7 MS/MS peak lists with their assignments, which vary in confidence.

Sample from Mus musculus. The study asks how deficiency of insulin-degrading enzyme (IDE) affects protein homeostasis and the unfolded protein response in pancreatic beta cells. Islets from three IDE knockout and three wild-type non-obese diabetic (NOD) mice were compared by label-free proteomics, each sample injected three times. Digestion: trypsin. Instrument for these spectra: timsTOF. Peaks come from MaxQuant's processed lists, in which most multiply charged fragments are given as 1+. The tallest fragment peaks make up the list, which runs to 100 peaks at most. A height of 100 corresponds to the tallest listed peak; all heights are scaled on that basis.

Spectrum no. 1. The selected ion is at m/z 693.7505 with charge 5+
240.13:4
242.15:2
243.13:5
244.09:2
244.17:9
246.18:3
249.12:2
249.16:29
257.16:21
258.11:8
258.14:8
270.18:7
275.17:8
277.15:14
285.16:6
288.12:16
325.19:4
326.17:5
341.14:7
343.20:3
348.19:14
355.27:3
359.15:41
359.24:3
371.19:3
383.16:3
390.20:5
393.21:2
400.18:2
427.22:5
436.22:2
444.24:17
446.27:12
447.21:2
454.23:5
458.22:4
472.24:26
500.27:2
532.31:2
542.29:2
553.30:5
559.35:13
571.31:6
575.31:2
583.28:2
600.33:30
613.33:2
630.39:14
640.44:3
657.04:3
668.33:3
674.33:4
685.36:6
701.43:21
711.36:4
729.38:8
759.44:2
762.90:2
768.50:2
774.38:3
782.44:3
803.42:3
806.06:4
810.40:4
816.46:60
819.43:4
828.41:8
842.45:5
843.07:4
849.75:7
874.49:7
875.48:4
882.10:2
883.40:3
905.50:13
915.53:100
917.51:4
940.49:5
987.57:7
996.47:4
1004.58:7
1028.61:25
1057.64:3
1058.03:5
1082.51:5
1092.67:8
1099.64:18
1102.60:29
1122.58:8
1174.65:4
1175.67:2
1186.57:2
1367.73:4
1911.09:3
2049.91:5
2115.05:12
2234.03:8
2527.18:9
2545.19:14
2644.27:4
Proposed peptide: YIAIASTTVETAEPEKEVEPALELLEPIDQK plus a calcium ion in place of two protons (+37.947 Da), site not determined
Confidence: low, 40%
Fragment assignments: 249.16 is a2, 257.16 is y2-H2O, 258.14 is y2-NH3, 275.17 is y2, 277.15 is b2, 326.17 is internal VEP, 343.20 is internal AIAS, 348.19 is b3, 390.20 is y3, 454.23 is internal PIDQ, 532.31 is b5, 600.33 is y5, 711.36 is y6-H2O, 729.38 is y6, 803.42 is b8-H2O, 806.06 is y21³⁺, 842.45 is y7, 882.10 is y23³⁺, 1058.03 is y18²⁺, 2115.05 is y18, 2527.18 is y22-H2O, 2545.19 is y22, 2644.27 is y23

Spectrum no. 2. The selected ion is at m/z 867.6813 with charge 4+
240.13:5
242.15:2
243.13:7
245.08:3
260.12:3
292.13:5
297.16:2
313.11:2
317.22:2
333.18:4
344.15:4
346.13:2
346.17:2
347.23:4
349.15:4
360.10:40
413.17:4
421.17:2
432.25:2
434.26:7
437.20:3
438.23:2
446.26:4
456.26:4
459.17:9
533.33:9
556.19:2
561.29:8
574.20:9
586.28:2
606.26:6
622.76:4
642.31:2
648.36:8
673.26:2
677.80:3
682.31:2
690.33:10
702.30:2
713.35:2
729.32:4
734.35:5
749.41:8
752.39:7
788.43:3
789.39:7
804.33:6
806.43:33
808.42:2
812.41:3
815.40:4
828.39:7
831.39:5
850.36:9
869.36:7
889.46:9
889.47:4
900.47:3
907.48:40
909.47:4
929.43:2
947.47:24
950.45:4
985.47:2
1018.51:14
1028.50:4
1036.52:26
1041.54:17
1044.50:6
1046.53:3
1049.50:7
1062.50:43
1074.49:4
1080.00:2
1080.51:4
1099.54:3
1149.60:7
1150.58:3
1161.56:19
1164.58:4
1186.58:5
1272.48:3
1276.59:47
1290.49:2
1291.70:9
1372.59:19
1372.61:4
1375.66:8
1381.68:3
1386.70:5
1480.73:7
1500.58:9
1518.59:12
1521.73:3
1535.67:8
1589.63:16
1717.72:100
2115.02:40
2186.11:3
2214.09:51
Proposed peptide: unknown

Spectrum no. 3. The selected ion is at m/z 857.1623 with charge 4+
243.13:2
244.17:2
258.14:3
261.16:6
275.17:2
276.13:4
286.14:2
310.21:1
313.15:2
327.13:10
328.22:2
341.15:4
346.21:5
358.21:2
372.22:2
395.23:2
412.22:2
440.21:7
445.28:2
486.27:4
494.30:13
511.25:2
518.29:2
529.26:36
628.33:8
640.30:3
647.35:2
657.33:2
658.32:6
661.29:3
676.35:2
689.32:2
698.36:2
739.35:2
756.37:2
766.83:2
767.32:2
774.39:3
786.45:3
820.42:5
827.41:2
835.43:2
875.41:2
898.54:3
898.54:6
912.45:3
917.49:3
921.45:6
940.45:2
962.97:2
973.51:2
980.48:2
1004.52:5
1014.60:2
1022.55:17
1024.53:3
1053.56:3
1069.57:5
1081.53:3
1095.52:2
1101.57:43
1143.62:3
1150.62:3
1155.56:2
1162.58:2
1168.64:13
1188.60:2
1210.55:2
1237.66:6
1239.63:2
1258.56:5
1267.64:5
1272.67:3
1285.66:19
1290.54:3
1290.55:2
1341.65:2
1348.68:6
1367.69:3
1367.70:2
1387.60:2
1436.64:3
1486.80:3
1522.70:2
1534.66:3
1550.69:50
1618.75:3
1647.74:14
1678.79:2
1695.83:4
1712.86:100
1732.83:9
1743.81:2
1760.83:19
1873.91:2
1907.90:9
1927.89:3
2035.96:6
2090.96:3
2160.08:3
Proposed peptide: FILDGWHEMEPE(+57.02)NPLFQPSPSMNNLVAQK
Confidence: very low, 25%
Other possibilities: FILDGWHEM(+57.02)EPENPLFQPSPSMNNLVAQK, very low, 5%
The peaks do not settle the modification site.
Fragment assignments for the leading candidate: 258.14 is y2-NH3, 261.16 is b2, 275.17 is y2, 346.21 is y3, 445.28 is y4, 698.36 is y13-H2O²⁺, 786.45 is y7, 917.49 is y8, 980.48 is b8-H2O, 1004.52 is y9, 1101.57 is y10, 1188.60 is y11, 1258.56 is b10, 1267.64 is y12-H2O, 1285.66 is y12

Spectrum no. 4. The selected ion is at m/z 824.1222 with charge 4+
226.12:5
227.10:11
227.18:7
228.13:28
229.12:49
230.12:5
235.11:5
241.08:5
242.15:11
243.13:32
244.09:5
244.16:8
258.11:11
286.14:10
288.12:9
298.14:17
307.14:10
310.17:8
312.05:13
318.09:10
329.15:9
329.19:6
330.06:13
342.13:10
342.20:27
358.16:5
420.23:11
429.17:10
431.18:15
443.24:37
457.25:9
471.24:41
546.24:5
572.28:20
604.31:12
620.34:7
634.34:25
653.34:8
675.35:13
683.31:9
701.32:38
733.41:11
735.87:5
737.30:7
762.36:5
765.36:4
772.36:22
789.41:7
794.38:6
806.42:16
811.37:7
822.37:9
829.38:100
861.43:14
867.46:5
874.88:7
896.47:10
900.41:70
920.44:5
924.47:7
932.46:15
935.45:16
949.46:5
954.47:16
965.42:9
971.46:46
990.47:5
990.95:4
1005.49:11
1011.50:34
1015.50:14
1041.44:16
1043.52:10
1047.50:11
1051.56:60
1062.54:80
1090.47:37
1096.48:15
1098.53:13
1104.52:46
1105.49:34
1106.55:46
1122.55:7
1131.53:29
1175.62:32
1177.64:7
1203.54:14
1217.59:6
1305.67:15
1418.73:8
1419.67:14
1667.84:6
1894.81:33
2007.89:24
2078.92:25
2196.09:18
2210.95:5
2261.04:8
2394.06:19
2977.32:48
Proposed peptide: DSLGDFIEHYAQLGPSSPEQLAAGAEEGGGPR and a calcium ion in place of two protons (+37.947 Da), position not fixed by the fragments
Confidence: low, 40%
Fragment assignments: 244.09 is internal EGG, 258.11 is internal GAE, 286.14 is internal LGD, 298.14 is b3-H2O, 329.15 is internal GPSS, 443.24 is y5, 572.28 is y6, 683.31 is y7-H2O, 701.32 is y7, 765.36 is b14-NH3²⁺, 772.36 is y8, 811.37 is y9-H2O, 829.38 is y9, 900.41 is y10, 971.46 is y11, 1041.44 is b19²⁺, 2394.06 is b22

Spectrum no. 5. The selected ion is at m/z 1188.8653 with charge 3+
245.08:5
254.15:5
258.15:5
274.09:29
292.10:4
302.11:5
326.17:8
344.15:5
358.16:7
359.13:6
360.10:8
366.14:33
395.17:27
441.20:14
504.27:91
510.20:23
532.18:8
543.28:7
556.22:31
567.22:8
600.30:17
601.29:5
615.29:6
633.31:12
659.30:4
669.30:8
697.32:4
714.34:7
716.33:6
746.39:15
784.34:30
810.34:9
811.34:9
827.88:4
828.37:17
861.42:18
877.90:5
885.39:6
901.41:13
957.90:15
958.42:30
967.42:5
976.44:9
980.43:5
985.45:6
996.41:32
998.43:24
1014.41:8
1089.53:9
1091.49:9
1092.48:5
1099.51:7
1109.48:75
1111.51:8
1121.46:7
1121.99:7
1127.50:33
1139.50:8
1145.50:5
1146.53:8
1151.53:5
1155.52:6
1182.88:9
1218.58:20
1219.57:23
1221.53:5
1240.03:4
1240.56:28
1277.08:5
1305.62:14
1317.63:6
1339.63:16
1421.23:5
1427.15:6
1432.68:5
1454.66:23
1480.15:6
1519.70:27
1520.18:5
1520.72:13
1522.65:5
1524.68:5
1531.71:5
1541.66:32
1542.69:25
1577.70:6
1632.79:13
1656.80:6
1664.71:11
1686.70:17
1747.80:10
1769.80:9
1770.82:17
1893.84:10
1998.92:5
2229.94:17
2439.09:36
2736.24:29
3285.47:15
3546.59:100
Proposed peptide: EPWDGKDGELPVEDDIDLSDVELDDLEKDEL with a sodium ion in place of a proton (+21.982 Da) (unlocalised)
Confidence: fairly high, 90%
Fragment assignments: 245.08 is internal ED, 258.15 is internal EK, 302.11 is internal WD, 326.17 is internal PVE, 344.15 is internal VED, 358.16 is y3-H2O, 359.13 is internal WDG, 360.10 is internal EDD, 395.17 is b3-H2O, 441.20 is internal PVED, 504.27 is y4, 510.20 is b4-H2O, 567.22 is b5-H2O, 615.29 is y5-H2O, 633.31 is y5, 669.30 is internal PVEDDI, 746.39 is y6, 784.34 is b14²⁺, 810.34 is b7-H2O, 811.34 is b7-NH3, 827.88 is y14²⁺, 861.42 is y7, 885.39 is b8, 980.43 is y8-H2O, 996.41 is b9-H2O, 998.43 is y8, 1014.41 is b9, 1099.51 is a10, 1109.48 is b10-H2O, 1111.51 is y9, 1127.50 is b10, 1182.88 is parent-H2O³⁺, 1219.57 is y21²⁺, 1240.56 is y10, 1305.62 is b12-H2O, 1339.63 is y11, 1454.66 is y12, 1522.65 is b27-NH3²⁺, 1524.68 is y13-NH3, 1541.66 is y13, 1664.71 is b15-H2O, 1769.80 is y15

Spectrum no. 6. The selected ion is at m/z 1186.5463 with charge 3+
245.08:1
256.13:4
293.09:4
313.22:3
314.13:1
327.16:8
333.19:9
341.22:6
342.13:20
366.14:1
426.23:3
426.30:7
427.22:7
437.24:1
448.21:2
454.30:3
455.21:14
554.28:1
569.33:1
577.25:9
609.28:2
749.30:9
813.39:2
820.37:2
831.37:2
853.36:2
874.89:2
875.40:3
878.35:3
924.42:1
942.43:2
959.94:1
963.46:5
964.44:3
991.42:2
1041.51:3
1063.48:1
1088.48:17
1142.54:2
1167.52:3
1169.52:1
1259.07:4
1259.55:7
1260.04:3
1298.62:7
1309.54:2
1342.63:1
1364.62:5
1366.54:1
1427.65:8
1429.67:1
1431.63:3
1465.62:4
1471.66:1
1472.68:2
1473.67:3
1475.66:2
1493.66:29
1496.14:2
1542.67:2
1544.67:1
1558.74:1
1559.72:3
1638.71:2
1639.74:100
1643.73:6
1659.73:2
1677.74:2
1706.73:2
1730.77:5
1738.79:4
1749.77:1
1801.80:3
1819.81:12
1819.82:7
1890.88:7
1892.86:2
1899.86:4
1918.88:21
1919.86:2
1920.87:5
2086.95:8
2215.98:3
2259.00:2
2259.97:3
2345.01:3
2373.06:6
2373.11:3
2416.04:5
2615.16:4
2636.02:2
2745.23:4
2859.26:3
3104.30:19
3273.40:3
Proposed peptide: LGLGIDEDEVTAEEPSAAVPDEIPPLEGDEDASR and a sodium ion in place of a proton (+21.982 Da), position not fixed by the fragments
Confidence: fairly high, 90%
Fragment assignments: 245.08 is internal DE, 256.13 is internal PSA, 313.22 is a4, 327.16 is internal PSAA, 333.19 is y3, 341.22 is b4, 342.13 is internal PDE, 426.23 is internal PSAAV, 426.30 is a5, 437.24 is internal EIPP, 448.21 is y4, 454.30 is b5, 455.21 is internal PDEI, 569.33 is b6, 577.25 is y5, 609.28 is internal PPLEGD, 749.30 is y7, 813.39 is b8, 820.37 is y15²⁺, 878.35 is y8, 924.42 is b9-H2O, 942.43 is b9, 991.42 is y9, 1041.51 is b10, 1088.48 is y10, 1142.54 is b11, 1167.52 is y11-H2O, 1259.07 is y24²⁺, 1298.62 is y12, 1342.63 is b13, 1364.62 is y26-NH3²⁺, 1427.65 is y13, 1475.66 is b14-H2O, 1493.66 is b14, 1542.67 is y14, 1639.74 is y15, 1659.73 is b16-H2O, 1677.74 is b16, 1730.77 is b17-H2O, 1738.79 is y16, 1801.80 is b18-H2O, 1819.82 is b18, 1890.88 is a19, 1918.88 is b19, 2215.98 is y21, 2259.97 is b22, 2345.01 is y22, 2373.11 is b23, 2416.04 is y23, 2745.23 is y26, 3104.30 is y29

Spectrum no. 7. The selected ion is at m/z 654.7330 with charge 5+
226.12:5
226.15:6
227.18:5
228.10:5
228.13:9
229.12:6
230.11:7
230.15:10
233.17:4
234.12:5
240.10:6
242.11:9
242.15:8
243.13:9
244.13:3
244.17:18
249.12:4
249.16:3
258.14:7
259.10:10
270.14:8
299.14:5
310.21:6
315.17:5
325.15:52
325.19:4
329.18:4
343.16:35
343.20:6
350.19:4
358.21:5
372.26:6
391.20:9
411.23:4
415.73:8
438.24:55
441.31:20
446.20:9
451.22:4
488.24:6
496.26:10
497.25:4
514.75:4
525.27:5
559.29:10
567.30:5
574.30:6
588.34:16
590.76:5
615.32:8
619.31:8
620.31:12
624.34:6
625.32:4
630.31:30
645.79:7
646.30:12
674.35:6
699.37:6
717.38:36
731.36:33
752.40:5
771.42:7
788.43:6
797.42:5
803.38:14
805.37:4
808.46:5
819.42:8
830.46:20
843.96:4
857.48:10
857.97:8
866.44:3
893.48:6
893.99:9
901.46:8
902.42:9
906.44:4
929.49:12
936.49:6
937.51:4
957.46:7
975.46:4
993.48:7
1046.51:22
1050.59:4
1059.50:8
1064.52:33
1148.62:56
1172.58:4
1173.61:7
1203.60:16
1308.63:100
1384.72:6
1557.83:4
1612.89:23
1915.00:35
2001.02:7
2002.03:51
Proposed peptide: none found